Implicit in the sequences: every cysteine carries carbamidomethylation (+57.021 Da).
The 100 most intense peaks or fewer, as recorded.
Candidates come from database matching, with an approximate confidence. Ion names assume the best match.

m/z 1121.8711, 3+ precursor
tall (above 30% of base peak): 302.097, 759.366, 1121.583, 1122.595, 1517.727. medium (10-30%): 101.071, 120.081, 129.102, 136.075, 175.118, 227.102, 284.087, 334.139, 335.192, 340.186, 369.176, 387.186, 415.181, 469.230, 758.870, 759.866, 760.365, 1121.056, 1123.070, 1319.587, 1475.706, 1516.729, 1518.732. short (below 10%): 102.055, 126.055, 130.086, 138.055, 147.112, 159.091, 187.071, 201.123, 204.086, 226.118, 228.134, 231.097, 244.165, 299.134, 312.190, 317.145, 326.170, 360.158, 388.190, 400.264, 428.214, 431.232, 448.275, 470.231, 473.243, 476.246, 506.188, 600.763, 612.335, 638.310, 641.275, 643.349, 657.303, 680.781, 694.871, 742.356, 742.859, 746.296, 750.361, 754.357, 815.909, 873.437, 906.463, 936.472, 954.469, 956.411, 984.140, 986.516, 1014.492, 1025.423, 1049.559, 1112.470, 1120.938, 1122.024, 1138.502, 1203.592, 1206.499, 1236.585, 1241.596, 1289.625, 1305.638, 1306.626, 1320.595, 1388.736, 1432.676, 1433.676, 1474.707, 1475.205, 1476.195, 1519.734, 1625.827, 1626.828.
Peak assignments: y1 175.118 | y3 400.264 | y5 643.349 | y7 873.437 | y8 986.516 | y11 1305.638 | y13 1517.727 | y13++ 759.366 | y14++ 815.909 | b2 187.071 | b3 302.097 | b4 415.181 | b6 641.275 | b7 754.357 | y7-H2O++ 428.214 | y13-H2O++ 750.361 | b3-H2O 284.087 | a1 102.055 | a4 387.186 | int DIP 326.170 | int IPE 340.186 | int PEIE 469.230 | Imm-F 120.081 | Imm-Y 136.075 | Imm-W 159.091 | a4 13C 388.190 | int PEIE 13C 470.231 | y13++ 13C 759.866 | y13++ 13C2 760.365 | y13 13C 1518.732 | y13 13C2 1519.734
Rank 1: EGDIPEIEWWDSYIIPN[+0.9840]GFDLTEENPKR
Probability: 60%
Other candidates: EGDIPEIEWWDSYIIPNGFDLTEENPKR as its M+1 isotope, 30%
Either deamidation, or the instrument picked a heavier isotope.
Taxon: Homo sapiens
Precursor neutral mass: 3362.591 Da

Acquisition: Biological source: Homo sapiens. Conditions of this sample: method: strong cation exchange fractionation; extract: strong cation exchange peptide fraction; fraction: SCX fraction 4. The digestion used trypsin. MS2 fragmentation method: HCD.